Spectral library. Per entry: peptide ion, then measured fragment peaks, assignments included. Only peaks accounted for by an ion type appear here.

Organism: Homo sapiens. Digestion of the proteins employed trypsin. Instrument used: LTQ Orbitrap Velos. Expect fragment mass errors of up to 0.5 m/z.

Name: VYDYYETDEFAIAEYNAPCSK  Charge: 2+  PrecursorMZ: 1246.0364
1) 434.15 <12.4> y4+
2) 505.12 <6.8> y5+
3) 619.23 <7.3> y6+
4) 782.27 <26.7> y7+
5) 783.22 <11.8> y7+ iso1
6) 911.28 <29.7> y8+
7) 912.23 <11.7> y8+ iso1
8) 965.28 <8.0> y9-NH3+
9) 982.35 <100.0> y9+
10) 983.30 <53.6> y9+ iso1
11) 1049.39 <8.3> b8+
12) 1095.49 <30.6> y10+
13) 1096.38 <18.2> y10+ iso1
14) 1166.48 <25.0> y11+
15) 1167.46 <12.7> y11+ iso1
16) 1178.35 <10.5> b9+
17) 1313.50 <17.6> y12+
18) 1325.43 <16.6> b10+
19) 1326.48 <9.2> b10+ iso1
20) 1396.47 <20.9> b11+
21) 1397.47 <13.5> b11+ iso1
22) 1442.49 <6.7> y13+
23) 1491.58 <7.9> b12-H2O+
24) 1509.60 <31.3> b12+
25) 1557.56 <7.7> y14+
26) 1580.59 <14.7> b13+
27) 1581.67 <10.3> b13+ iso1
28) 1658.69 <6.4> y15+
29) 1709.71 <12.2> b14+
30) 1855.66 <7.5> b15-NH3+
Match confidence: firm, 99%